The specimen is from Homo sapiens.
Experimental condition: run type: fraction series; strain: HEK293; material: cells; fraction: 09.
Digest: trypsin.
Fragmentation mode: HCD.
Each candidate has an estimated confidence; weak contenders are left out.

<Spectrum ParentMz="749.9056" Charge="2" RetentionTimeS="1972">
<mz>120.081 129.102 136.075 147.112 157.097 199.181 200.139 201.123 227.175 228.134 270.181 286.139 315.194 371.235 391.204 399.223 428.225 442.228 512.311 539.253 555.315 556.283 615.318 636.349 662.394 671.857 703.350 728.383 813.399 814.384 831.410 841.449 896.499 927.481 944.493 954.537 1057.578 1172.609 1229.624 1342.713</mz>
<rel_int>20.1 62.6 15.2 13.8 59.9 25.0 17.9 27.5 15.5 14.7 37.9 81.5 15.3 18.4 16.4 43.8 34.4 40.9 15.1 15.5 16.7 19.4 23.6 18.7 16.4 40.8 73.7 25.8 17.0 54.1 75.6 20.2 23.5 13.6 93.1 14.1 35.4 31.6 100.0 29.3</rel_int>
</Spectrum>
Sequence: (+43.01)-IIGDLLQFQGSHK
Certainty: confident, 99%
Close rivals: none
Error: +1.8 ppm
Intensity explained: 80%
From protein: Proteasome activator complex subunit 4 (PSME4, Q14997)
Organism: Homo sapiens
Peak labels: {"y1": 147.11, "y4": 428.23, "y5": 556.28, "y6": 703.35, "y7": 831.41, "y8": 944.49, "y9": 1057.58, "y10": 1172.61, "y11": 1229.62, "y11(2+)": 615.32, "y12": 1342.71, "y12(2+)": 671.86, "b1": 157.10, "b2": 270.18, "b4": 442.23, "b5": 555.32, "y5-NH3": 539.25, "y7-H2O": 813.40, "y7-NH3": 814.38, "a1": 129.10, "int(LL-CO)": 199.18, "int(LL)": 227.18, "int(IGD)": 286.14, "int(IGDL)": 399.22, "imm F": 120.08}